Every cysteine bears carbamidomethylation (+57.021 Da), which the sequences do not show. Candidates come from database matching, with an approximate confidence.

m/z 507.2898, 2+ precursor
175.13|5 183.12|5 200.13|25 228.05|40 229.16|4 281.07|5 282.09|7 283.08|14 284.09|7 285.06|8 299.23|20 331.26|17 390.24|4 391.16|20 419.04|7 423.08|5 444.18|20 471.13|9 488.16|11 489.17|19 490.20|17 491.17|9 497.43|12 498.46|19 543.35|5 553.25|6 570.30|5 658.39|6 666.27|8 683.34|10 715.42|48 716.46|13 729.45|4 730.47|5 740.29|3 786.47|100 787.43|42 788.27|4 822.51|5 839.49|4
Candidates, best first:
1. NLAGDVIGVR, probability 0.99
Modifications: none
Molecular formula: C43H76N14O14
Monoisotopic mass: 1012.5665 Da
Cleavages seen: 8 of 9
Precursor neutral mass: 1012.565 Da
Residues the ladder does not order: N1-L2
Peak labels: y1 = 175.13 | a2 = 200.13 | b2 = 228.05 | b3-H2O = 281.07 | b3-NH3 = 282.09 | b3 = 299.23 | y3 = 331.26 | y4 = 444.18 | b5 = 471.13 | p-H2O++ = 498.46 | y5 = 543.35 | b6-NH3 = 553.25 | b6 = 570.30 | y6 = 658.39 | b7-NH3 = 666.27 | b7 = 683.34 | y7 = 715.42 | y7 M+1 = 716.46 | b8 = 740.29 | y8 = 786.47 | y8 M+1 = 787.43 | b9-NH3 = 822.51 | b9 = 839.49

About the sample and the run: Sample species: Populus tremula x Populus alba. Digestion enzyme: trypsin. The peptides were measured on LTQ Orbitrap Velos. Fragment m/z values are accurate only to about 0.5.